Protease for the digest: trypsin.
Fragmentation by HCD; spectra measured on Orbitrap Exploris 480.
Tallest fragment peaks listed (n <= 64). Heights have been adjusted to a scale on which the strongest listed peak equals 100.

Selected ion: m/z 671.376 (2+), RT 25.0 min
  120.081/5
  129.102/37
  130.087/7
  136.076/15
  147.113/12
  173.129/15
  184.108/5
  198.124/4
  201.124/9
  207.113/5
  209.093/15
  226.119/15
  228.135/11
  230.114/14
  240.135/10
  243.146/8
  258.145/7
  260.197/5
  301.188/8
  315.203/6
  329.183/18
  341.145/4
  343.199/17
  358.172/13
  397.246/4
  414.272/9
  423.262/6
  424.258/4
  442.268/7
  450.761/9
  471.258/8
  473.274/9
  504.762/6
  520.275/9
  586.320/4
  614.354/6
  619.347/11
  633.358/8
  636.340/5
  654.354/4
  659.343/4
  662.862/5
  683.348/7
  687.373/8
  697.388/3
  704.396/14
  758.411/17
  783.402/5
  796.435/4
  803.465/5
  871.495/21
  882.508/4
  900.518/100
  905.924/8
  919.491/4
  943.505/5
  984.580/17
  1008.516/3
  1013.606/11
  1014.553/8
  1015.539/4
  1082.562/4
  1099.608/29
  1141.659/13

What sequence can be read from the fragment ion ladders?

A precursor at m/z 671.376 with charge 2+ means a neutral mass of 1340.737 Da.

y ladder (C-terminus first), start = water + proton (19.018):
y1 147.113: +128.095 = K
y2 260.197: +113.084 = L/I
y3 423.262: +163.065 = Y
y4 586.320: +163.058 = Y
y5 687.373: +101.053 = T
y6 758.411: +71.038 = A
y7 871.495: +113.084 = L/I
y8 984.580: +113.085 = L/I
y9 1099.608: +115.028 = D
Mass difference, last y ion to MH+: 242.14 = a gap consistent with E + L/I, or K + N

Start at 1.007 (a proton) and follow the b series from the N-terminus:
b2 243.146: +242.139 = a gap consistent with E + L/I, or K + N
b3 358.172: +115.026 = D
b4 471.258: +113.086 = L/I
b ion 919.491: +448.233 = residues left unassigned
b ion 1082.562: +163.071 = Y
Subtracting water and the last b ion from MH+: 241.17 = a gap consistent with K + L/I

Partial sequence: <gap 242.139>DLLATYYLK. Read L as L or I.

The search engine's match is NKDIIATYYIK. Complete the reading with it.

NK weighs 242.138, for the gap of 242.139.
Whole peptide: calculated 1340.734 Da, measured 1340.737.

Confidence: very high, 99%
Fragment annotation: 147.113: y1, 260.197: y2, 423.262: y3, 586.320: y4, 687.373: y5, 758.411: y6, 871.495: y7, 984.580: y8, 1099.608: y9, 614.354: y10^2, 243.146: b2, 358.172: b3, 471.258: b4, 919.491: b8, 1082.562: b9, 129.102: y1-H2O, 130.087: y1-NH3, 226.119: b2-NH3, 341.145: b3-NH3, 662.862: p-NH3^2, 136.076: immonium Y
Likely also present: VTGALPVALGNTTK (2+, m/z 671.40): 201.124: b2, 258.145: b3, 329.183: b4, 442.268: b5, 520.275: y5, 633.358: y6, 704.396: y7, 803.465: y8, 900.518: y9, 1013.606: y10, 1141.659: y12